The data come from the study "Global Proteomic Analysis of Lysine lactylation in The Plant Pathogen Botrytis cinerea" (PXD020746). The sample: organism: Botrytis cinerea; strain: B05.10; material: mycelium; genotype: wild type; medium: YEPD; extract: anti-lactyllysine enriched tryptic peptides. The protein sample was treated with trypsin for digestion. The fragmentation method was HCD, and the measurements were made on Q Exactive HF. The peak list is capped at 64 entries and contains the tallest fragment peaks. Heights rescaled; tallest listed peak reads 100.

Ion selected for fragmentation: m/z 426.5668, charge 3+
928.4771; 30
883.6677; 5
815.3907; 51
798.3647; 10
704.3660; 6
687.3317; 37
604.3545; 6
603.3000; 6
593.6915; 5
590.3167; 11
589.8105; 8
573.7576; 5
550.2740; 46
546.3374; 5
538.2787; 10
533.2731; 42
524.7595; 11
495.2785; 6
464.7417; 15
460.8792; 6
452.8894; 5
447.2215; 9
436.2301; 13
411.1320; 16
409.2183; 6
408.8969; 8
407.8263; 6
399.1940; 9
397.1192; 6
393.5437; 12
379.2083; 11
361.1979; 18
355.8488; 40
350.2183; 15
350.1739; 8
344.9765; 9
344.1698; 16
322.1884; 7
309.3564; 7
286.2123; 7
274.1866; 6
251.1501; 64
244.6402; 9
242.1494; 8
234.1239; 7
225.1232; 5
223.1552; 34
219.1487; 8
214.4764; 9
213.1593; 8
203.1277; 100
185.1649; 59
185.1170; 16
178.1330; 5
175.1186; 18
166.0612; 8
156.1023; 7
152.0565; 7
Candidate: VLHLQHNNFR
Posterior probability: 99%
Mods: none | Precursor error: -0.2 ppm | Backbone bonds with an ion: 9 of 9 | Observed mass: 1276.679 Da | Order not fixed by the main ion series: none
Peak labels: 175.1186 is y1 | 322.1884 is y2 | 436.2301 is y3 | 550.2740 is y4 | 687.3317 is y5 | 344.1698 is y5(2+) | 815.3907 is y6 | 928.4771 is y7 | 464.7417 is y7(2+) | 533.2731 is y8(2+) | 355.8488 is y8(3+) | 589.8105 is y9(2+) | 393.5437 is y9(3+) | 213.1593 is b2 | 350.2183 is b3 | 798.3647 is y6-NH3 | 524.7595 is y8-NH3(2+) | 185.1649 is a2 | 223.1552 is internal-LH-CO | 242.1494 is internal-LQ | 251.1501 is internal-LH | 379.2083 is internal-HLQ | 590.3167 is y9(2+) iso1